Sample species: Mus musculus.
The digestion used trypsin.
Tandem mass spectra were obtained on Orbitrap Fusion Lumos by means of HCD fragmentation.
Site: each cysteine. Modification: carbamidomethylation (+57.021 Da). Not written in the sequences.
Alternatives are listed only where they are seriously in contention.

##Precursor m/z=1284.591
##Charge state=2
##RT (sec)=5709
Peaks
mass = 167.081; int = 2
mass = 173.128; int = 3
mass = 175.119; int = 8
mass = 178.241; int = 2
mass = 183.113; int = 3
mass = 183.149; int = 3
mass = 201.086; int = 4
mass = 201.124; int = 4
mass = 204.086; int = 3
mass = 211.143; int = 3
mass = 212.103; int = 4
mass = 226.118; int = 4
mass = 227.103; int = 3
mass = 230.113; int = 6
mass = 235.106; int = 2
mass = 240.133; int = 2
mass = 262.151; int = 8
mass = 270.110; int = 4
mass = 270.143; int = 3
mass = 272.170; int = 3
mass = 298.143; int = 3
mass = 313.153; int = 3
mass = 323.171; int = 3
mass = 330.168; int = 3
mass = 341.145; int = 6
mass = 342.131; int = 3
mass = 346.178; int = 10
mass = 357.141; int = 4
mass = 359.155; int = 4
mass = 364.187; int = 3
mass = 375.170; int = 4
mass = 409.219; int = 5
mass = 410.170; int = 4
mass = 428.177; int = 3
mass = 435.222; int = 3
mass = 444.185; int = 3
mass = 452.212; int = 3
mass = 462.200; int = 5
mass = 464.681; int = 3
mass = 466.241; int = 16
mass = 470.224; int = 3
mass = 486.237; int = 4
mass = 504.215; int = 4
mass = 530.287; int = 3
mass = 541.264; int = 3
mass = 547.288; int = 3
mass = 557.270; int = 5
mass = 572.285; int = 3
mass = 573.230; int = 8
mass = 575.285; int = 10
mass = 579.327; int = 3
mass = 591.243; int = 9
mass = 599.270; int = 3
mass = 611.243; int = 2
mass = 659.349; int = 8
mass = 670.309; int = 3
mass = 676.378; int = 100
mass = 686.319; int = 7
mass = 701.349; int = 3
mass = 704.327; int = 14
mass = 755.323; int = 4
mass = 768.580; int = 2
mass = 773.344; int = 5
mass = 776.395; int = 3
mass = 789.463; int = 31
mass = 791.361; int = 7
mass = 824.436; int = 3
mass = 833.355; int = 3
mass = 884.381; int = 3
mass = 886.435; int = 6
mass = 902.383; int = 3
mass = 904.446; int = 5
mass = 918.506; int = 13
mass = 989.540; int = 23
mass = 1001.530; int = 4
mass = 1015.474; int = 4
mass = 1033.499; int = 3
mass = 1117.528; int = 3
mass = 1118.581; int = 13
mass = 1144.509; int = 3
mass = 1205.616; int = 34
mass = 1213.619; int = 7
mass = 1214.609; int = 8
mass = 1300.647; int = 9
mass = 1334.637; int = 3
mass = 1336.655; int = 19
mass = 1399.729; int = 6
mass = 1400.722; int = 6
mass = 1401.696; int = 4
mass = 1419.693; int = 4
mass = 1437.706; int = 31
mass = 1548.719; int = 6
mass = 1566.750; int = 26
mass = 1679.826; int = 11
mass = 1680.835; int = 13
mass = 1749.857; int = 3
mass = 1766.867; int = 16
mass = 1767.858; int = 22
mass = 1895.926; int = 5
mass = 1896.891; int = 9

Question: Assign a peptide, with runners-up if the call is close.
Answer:
#1 LSYAS[Phospho]AESLETMSEAELPLGFSR: 99%

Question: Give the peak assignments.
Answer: 175.119 (y1), 262.151 (y2), 409.219 (y3), 466.241 (y4), 579.327 (y5), 676.378 (y6), 789.463 (y7), 918.506 (y8), 989.540 (y9), 1118.581 (y10), 1205.616 (y11), 1336.655 (y12), 1437.706 (y13), 1566.750 (y14), 1679.826 (y15), 1766.867 (y16), 201.124 (b2), 364.187 (b3), 435.222 (b4), 659.349 (y6-NH3), 1419.693 (y13-H2O), 183.113 (b2-H2O), 346.178 (b3-H2O), 575.285 (b6-H3PO4), 704.327 (b7-H3PO4), 791.361 (b8-H3PO4), 904.446 (b9-H3PO4), 173.128 (a2), 183.149 (LP-CO internal), 201.086 (AE internal), 211.143 (LP internal), 235.106 (YA internal), 330.168 (ESL internal), 1680.835 (y15 isotope), 1767.858 (y16 isotope)

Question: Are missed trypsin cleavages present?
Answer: Zero.

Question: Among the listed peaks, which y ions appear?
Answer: y1, y2, y3, y4, y5, y6, y7, y8, y9, y10, y11, y12, y13, y14, y15 and y16.